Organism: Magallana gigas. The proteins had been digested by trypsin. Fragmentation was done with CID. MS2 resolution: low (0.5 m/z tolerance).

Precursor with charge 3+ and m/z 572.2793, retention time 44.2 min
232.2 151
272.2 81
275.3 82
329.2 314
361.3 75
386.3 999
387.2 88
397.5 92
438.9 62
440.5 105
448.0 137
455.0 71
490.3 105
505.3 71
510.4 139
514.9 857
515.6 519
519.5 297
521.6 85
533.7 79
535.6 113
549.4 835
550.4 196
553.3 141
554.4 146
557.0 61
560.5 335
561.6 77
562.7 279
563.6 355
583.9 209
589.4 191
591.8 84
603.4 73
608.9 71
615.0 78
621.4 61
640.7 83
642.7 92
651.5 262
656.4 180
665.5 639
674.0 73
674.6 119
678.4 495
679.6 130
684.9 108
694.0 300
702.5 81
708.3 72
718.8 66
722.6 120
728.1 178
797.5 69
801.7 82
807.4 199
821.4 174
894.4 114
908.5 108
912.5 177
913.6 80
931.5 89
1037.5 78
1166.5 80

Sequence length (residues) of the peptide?
The peptide is 15 residues long.

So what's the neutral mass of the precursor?
Using (m/z − 1.00728) × 3, the mass is 1713.816 Da.

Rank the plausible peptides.
IFRAGEFSEEYGGPR (near certain, 99%)

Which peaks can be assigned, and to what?
272.2 y2; 329.2 y3; 386.3 y4; 549.4 y5; 275.3 y5++; 678.4 y6; 807.4 y7; 894.4 y8; 448.0 y8++; 521.6 y9++; 728.1 y13++; 801.7 y14++; 821.4 b7; 908.5 b8; 455.0 b8++; 1037.5 b9; 519.5 b9++; 1166.5 b10; 583.9 b10++; 665.5 b11++; 694.0 b12++; 722.6 b13++; 438.9 y8-H2O++; 718.8 y13-H2O++; 510.4 b9-H2O++; 684.9 b12-H2O++; 656.4 b6-H2O or b11-H2O++; 387.2 y4 isotope; 550.4 y5 isotope; 679.6 y6 isotope

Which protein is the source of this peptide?
Protein disulfide-isomerase (CGI_10011652, K1Q7T5), residues 97 to 111; the same sequence is also encoded elsewhere (other genes: 4).